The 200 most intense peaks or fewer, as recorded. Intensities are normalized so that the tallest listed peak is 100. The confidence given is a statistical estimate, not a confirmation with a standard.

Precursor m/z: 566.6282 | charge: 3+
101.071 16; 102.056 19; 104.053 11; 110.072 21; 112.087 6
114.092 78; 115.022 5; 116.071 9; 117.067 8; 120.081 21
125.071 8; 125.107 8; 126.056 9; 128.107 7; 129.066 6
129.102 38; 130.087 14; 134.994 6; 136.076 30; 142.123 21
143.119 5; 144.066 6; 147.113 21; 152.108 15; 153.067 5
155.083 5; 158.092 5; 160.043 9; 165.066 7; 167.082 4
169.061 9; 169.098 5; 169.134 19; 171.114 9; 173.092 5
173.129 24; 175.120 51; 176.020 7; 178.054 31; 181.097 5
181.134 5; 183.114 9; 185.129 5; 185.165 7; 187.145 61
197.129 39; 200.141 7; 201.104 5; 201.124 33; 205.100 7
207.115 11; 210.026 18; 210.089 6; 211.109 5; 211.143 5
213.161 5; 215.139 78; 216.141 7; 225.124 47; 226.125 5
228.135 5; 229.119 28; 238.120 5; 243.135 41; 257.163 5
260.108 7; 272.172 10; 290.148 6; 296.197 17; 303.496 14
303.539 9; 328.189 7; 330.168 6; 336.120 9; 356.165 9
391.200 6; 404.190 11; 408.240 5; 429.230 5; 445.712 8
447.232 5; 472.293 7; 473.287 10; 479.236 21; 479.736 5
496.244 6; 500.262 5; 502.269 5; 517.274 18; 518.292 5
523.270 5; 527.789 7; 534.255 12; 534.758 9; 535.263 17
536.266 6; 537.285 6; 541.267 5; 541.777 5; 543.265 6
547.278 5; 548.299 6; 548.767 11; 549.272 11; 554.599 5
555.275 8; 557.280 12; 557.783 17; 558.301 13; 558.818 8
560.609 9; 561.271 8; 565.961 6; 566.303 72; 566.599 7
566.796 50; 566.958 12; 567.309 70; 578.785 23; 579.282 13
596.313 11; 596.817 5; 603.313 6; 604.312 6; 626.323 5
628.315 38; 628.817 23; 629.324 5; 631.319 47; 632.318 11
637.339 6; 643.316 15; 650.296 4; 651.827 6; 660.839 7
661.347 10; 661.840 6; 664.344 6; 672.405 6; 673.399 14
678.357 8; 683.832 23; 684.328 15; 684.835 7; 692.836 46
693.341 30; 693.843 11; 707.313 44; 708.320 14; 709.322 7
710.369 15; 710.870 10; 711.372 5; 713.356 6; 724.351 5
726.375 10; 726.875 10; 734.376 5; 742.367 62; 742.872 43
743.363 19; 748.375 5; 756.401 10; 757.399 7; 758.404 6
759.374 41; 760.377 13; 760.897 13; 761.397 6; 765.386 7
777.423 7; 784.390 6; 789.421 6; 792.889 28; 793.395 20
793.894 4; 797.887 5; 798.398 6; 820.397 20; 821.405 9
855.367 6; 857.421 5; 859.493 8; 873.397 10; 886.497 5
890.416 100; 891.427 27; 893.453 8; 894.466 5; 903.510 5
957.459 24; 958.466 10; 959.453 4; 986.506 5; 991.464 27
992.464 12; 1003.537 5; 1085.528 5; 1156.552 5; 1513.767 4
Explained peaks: y_1 +R = 175.120; y_4 +NM[Oxidation]V = 535.263; y_5 +D = 650.296; y_6 +G = 707.313; y_7 +L = 820.397; y_8 +H = 957.459; y_8++ = 479.236; y_9 +Q = 1085.528; y_9++ = 543.265; y_10 +A = 1156.552; y_10++ = 578.785; y_11++ +V = 628.315; y_12++ +E = 692.836; y_13++ +V = 742.367; y_14++ +T = 792.889; b_2 +LT = 215.139; y_1-NH3 = 158.092; y_2-NH3 = 257.163; y_3-NH3 = 404.190; y_6-CH4SO = 643.316; y_7-CH4SO = 756.401; y_8-CH4SO++ = 447.232; y_9-H2O++ = 534.255; y_11-CH4SO++ = 596.313; y_12-CH4SO++ = 660.839; y_12-H2O++ = 683.832; y_13-CH4SO++ = 710.369; y_14-CH4SO++ = 760.897; y_14-NH3++ = 784.390; b_2-H2O = 197.129; b_3-H2O = 296.197; a_2 = 187.145; int. VEV = 328.189; int. TVE = 330.168; immonium Q = 101.071; immonium E = 102.056; immonium M = 104.053; immonium H = 110.072; immonium R-NH3 = 112.087; b_2 13C = 216.141; y_8++ 13C = 479.736; y_9-H2O++ 13C = 534.758; y_4 13C = 536.266; y_10++ 13C = 579.282; y_11-CH4SO++ 13C = 596.817; y_11++ 13C = 628.817; y_11++ 13C2 = 629.324; y_12-H2O++ 13C = 684.328; y_12-H2O++ 13C2 = 684.835; y_12++ 13C = 693.341; y_12++ 13C2 = 693.843; y_6 13C = 708.320; y_6 13C2 = 709.322; y_13-CH4SO++ 13C = 710.870; y_13-CH4SO++ 13C2 = 711.372; y_13++ 13C = 742.872; y_7-CH4SO 13C = 757.399; y_7-CH4SO 13C2 = 758.404; y_14-CH4SO++ 13C = 761.397; y_14++ 13C = 793.395; y_14++ 13C2 = 793.894; y_7 13C = 821.405; y_8 13C = 958.466
What it could be:
1. LTVEVAQHLGDNM[Oxidation]VR - 99%
Monoisotopic mass: 1696.8567 Da
Error: +3.6 ppm
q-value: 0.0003
Neutral mass: 1696.863 Da

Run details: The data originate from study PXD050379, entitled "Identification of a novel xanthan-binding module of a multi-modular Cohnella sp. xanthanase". Sample: Cohnella sp. A xanthan-degrading Cohnella sp. isolate from spoiled food thickener was grown on LB, glucose mineral medium or xanthan mineral medium. Culture supernatant secretomes (three biological replicates per medium) were compared by label-free proteomics to find xanthan-induced enzymes, leading to the xanthanase CspXan9 and its novel CBM66 xanthan-binding module. Culture supernatants in LDS buffer, short NuPAGE run, in-gel trypsin digestion; nanoLC C18 110 min gradient on Q Exactive HF-X, positive DDA HCD; MaxQuant LFQ. The sample was digested using trypsin. How were the ions fragmented? By HCD.